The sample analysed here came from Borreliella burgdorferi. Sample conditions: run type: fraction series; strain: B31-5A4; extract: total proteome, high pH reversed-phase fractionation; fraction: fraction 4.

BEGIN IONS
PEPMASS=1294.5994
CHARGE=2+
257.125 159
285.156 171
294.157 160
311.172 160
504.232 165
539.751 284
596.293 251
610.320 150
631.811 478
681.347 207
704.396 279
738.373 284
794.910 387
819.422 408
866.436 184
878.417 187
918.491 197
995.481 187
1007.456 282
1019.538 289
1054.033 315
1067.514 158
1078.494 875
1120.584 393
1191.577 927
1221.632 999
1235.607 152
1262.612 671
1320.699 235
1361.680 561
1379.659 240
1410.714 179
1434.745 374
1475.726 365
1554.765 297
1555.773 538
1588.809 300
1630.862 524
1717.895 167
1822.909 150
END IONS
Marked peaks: nothing assigned
ID: unknown
Precursor neutral mass: 2587.184 Da